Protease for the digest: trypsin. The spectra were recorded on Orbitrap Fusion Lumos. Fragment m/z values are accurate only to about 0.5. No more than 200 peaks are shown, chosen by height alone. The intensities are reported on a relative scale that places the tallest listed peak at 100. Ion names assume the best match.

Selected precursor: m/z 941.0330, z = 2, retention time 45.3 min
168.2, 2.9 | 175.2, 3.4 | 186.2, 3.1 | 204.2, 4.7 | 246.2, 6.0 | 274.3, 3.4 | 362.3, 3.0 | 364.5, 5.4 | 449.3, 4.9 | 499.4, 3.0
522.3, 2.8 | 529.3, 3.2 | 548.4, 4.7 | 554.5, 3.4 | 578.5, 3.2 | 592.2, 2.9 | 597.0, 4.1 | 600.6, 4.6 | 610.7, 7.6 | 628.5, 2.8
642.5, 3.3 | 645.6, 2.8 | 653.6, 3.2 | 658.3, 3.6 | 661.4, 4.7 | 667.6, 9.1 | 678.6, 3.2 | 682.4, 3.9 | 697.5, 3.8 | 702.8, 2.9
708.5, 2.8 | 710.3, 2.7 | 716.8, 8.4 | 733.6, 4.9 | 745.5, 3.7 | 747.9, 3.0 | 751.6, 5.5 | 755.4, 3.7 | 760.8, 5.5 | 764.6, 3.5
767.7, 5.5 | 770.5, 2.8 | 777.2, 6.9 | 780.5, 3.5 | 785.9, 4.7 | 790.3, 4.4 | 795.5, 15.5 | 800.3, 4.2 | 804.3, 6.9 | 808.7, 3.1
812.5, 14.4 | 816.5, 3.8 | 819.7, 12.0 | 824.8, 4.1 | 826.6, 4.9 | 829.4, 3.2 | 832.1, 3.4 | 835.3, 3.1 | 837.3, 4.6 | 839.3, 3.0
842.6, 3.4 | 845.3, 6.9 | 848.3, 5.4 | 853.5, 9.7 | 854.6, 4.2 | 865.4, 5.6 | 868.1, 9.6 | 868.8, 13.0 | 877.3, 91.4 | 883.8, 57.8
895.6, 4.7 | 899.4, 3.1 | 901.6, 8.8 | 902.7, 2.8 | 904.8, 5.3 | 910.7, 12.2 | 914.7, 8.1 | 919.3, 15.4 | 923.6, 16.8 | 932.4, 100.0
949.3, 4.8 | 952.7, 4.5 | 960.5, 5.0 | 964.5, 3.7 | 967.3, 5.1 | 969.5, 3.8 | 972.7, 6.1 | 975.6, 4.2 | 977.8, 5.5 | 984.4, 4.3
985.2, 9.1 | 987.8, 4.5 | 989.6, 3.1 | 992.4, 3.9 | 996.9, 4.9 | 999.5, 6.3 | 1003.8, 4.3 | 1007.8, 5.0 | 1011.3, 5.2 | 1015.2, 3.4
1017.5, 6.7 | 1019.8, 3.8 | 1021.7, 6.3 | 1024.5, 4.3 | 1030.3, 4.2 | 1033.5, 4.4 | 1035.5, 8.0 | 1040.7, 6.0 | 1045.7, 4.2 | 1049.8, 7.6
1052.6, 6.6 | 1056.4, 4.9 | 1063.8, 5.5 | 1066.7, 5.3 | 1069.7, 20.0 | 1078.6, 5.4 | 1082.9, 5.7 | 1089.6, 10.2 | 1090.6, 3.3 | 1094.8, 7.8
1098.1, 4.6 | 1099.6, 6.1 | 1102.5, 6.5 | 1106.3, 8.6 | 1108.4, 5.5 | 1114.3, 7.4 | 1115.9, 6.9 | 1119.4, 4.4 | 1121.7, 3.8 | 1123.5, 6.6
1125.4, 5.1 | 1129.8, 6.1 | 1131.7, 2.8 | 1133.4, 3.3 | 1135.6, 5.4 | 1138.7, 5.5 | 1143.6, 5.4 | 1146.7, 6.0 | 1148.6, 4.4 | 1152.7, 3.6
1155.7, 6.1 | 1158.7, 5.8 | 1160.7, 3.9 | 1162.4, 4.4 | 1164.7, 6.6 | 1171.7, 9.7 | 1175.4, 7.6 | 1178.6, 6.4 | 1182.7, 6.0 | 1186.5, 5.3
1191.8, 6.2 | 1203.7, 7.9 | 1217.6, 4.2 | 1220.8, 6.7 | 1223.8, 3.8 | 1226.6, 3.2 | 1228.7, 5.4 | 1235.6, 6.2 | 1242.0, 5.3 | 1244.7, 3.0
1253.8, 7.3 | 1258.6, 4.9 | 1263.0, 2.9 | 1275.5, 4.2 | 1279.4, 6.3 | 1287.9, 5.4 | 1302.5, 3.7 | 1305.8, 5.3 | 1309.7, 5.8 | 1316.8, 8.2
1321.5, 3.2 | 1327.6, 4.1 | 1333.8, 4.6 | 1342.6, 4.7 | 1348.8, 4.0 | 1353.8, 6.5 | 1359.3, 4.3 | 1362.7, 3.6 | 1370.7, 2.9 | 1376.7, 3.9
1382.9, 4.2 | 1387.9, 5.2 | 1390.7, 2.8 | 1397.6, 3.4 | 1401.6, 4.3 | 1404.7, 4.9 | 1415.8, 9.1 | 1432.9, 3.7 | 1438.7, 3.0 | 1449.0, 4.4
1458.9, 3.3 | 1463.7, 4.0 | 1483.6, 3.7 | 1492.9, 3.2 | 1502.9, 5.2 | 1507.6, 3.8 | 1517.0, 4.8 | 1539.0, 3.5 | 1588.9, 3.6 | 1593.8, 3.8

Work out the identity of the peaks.
y3 +SQK = 362.3, y4 +S = 449.3, y5 +V = 548.4, y6 +I = 661.4, y10 = 1069.7, y11 +L = 1182.7, y12 +A = 1253.8, y13 +E = 1382.9, y14 +R = 1539.0, y16^2 +AR = 883.8, b4 = 499.4, b7 +EAL = 812.5, b11 = 1220.8, b12 +I = 1333.8, b12^2 = 667.6, b13 +V = 1432.9, b16^2 +SSQ = 868.1, b7-NH3 = 795.5, b10-H2O = 1089.6, b12-NH3 = 1316.8, b13-NH3 = 1415.8, b14-NH3 = 1502.9, parent-H2O^2 = 932.4

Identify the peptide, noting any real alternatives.
DARREALPPTIIVSSQK
Match probability: 99%

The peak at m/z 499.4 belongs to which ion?
For m/z 499.4, the assignment is b4: the first 4 residues (DARR), charge 1+.